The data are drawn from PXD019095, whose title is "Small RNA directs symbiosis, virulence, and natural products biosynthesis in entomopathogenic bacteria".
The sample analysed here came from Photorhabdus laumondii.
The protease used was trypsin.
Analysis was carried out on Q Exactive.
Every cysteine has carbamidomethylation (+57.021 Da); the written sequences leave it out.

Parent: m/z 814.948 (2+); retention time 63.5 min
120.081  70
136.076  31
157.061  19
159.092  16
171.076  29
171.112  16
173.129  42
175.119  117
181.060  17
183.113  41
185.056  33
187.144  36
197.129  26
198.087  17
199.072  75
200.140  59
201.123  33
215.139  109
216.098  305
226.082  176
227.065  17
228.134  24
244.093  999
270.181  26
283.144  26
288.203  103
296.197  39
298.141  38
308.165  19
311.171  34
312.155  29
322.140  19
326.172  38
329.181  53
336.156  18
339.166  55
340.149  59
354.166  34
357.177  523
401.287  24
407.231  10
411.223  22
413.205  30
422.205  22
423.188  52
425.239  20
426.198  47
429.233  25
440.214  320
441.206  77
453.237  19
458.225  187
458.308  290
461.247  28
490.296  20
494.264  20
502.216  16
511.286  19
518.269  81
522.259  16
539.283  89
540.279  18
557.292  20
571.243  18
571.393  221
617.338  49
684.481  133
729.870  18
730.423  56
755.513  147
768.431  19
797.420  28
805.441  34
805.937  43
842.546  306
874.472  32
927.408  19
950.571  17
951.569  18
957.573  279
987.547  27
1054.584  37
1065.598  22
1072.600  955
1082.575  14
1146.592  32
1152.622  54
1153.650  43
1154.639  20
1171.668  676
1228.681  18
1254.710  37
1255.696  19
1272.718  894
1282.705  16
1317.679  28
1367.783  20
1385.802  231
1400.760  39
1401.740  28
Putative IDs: {"NELTVDDSAIIGIIR": "high, 99%"}
PTMs: none; Monoisotopic mass: 1627.8781 Da; Bond coverage: 13 of 14; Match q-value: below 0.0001; Protein match: Lon protease (lon, A0A6L9JIZ3); Precursor neutral mass: 1627.881 Da; Residues the ladder does not order: N1-E2
What each peak is:
171.11 int. IG
173.13 int. TV-CO
175.12 y1
183.11 int. TV-H2O
187.14 int. LT-CO
197.13 int. LT-H2O
201.12 int. TV
215.14 int. LT
216.10 a2
226.08 b2-H2O
227.07 b2-NH3
244.09 b2
288.20 y2
329.18 a3
339.17 b3-H2O
340.15 b3-NH3
357.18 b3
401.29 y3
429.23 int. LTVD
440.21 b4-H2O
458.23 b4
458.31 y4
539.28 b5-H2O
540.28 b5-H2O isotope
557.29 b5
571.39 y5
684.48 y6
755.51 y7
805.94 precursor-H2O++
842.55 y8
927.41 b9-H2O
957.57 y9
1054.58 y10-H2O
1072.60 y10
1153.65 y11-H2O
1154.64 y11-NH3
1171.67 y11
1254.71 y12-H2O
1255.70 y12-NH3
1272.72 y12
1367.78 y13-H2O
1385.80 y13